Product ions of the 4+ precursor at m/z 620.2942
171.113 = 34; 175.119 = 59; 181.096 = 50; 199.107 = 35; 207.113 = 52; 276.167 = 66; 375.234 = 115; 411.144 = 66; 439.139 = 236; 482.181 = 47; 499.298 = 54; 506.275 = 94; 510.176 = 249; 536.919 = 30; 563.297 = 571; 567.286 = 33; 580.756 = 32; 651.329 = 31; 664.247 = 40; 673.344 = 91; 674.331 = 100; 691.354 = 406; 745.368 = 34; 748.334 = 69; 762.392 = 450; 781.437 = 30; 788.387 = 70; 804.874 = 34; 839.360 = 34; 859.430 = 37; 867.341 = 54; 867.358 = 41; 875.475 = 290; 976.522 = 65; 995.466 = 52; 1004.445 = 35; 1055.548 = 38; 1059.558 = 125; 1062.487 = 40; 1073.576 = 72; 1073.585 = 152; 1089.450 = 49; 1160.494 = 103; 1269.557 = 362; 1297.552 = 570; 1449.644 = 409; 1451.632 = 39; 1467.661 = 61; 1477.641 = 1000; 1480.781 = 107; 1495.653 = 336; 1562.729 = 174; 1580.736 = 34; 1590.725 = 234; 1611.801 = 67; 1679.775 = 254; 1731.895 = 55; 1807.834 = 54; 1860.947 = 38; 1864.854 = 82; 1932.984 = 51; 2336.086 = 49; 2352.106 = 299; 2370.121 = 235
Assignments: 175.119 = y(1); 276.167 = y(2); 375.234 = y(3); 506.275 = y(4); 563.297 = y(5); 691.354 = y(6); 762.392 = y(7); 1059.558 = y(10); 1480.781 = y(14); 1611.801 = y(15); 651.329 = y(18)+++; 867.358 = b(8); 673.344 = y(6)-H2O; 674.331 = y(6)-NH3; 745.368 = y(7)-NH3; 839.360 = a(8)
ID: C[Carbamidomethyl]GTHAPGWMVGAH[Carbamidomethyl]PTVAQGMVTR
Confidence: weak
Other possibilities: C[Carbamidomethyl]GTHAPGWM[Carbamidomethyl]VGAHPTVAQGMVTR, very weak
Too few site-determining ions to place the modification firmly.
Neutral mass: 2477.148 Da

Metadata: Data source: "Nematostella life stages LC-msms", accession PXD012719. Sampled organism(s): Nematostella vectensis. Digestion protease: trypsin. Analysis was carried out on Q Exactive. Fragment m/z values are singly charged equivalents where a charge could be assigned, and as recorded otherwise.